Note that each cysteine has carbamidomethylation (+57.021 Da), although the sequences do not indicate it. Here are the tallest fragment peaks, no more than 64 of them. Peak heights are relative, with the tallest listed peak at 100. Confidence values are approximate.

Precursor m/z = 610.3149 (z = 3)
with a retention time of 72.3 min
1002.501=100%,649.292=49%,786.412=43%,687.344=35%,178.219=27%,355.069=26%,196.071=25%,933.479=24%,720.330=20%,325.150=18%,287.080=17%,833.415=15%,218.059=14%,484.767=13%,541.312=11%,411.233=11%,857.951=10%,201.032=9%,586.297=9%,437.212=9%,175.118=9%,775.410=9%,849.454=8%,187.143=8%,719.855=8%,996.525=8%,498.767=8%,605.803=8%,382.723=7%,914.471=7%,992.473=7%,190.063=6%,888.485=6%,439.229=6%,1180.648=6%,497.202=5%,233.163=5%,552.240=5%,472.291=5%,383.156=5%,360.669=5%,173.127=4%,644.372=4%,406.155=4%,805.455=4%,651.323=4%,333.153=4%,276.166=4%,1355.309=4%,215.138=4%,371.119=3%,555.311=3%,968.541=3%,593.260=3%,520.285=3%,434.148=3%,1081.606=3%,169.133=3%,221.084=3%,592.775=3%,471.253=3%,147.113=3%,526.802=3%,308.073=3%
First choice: [Gln->pyro-Glu]-QEK[GG]RPLFLAPDFDR
Assignment confidence: 99%
Calculated mass: 1827.9268 Da; Intensity explained: 29%; Cleavages seen: 7 of 13; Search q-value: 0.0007; Protein: Very-long-chain (3R)-3-hydroxyacyl-CoA dehydratase 3 (HACD3, Q9P035); Protein positions: 96-109; Order taken from the database: Q1-L6, F12-D13
Marked peaks: 175.118 is y1 | 325.150 is y5++ | 360.669 is y6++ | 437.212 is y3 | 498.767 is b7++ | 552.240 is y4 | 555.311 is b8++ | 649.292 is y5 | 720.330 is y6 | 786.412 is y12-NH3++ | 833.415 is y7 | 849.454 is b6 | 996.525 is b7 | 1180.648 is b9

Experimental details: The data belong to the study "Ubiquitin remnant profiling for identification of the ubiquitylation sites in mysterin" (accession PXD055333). Source species: Homo sapiens. Protein cleavage by trypsin. Precursors were fragmented using HCD; instrument: Orbitrap Fusion Lumos.